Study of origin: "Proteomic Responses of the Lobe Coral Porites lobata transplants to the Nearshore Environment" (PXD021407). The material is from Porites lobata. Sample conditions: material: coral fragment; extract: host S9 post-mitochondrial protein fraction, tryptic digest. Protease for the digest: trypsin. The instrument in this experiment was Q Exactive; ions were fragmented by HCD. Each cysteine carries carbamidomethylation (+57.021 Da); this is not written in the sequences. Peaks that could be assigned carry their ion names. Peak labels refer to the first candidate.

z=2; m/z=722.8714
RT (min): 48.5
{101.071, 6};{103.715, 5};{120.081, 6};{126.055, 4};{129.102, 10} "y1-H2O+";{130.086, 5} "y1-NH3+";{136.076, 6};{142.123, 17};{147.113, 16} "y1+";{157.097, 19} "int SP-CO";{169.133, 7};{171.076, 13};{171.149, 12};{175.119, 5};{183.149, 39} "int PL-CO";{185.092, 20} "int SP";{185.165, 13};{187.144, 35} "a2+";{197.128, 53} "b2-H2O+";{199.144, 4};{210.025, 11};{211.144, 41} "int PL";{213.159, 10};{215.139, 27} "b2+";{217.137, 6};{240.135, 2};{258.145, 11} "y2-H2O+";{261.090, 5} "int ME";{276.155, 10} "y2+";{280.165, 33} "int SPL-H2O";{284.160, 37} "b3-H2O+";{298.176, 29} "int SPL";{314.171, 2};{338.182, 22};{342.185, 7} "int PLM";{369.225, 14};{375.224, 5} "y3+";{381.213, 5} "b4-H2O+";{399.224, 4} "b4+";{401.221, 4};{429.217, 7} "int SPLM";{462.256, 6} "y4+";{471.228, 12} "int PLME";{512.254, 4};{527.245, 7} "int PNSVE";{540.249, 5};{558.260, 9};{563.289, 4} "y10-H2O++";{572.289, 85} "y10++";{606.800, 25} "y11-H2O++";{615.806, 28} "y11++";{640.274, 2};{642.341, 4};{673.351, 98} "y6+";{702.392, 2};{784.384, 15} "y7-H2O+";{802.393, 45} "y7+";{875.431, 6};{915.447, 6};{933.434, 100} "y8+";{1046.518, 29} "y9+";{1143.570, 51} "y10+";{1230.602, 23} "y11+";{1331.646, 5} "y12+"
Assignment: ITSPLMEPNSVEK
Confidence in the match: confident
Modified residues: none; Calculated monoisotopic mass: 1443.7279 Da; Share of listed intensity explained: 82%; Bonds covered: 11 of 12; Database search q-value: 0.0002; Taxon: Porites lobata